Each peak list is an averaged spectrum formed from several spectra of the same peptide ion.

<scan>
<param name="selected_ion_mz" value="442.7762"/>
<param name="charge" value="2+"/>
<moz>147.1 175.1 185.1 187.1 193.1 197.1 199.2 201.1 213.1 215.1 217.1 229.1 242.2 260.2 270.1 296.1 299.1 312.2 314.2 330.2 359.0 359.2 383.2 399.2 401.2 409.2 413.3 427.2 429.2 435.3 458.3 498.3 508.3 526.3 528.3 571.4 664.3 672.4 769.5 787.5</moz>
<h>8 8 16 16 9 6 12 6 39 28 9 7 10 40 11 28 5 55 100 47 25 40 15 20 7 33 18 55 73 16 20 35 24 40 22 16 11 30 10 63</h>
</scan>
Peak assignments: 147.1 (y1 +K), 260.2 (y2 +L), 359.2 (y3 +V), 458.3 (y4 +V), 571.4 (y5 +L), 672.4 (y6 +T), 787.5 (y7 +D), 213.1 (b2 +PD), 314.2 (b3 +T), 427.2 (b4 +L), 526.3 (b5 +V), 242.2 (y2-H2O), 769.5 (y7-H2O), 296.1 (b3-H2O), 409.2 (b4-H2O), 508.3 (b5-H2O), 185.1 (a2), 399.2 (a4)
Call: PDTLVVLK
Confidence in the match: very high
Modifications: none; Molecular formula: C41H73N9O12; Intensity explained: 57%; Cleavages seen: 7 of 7; Order taken from the database: none

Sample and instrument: Organism: Rattus norvegicus. Ions fragmented via CID. MS2 resolution: low (0.5 m/z tolerance).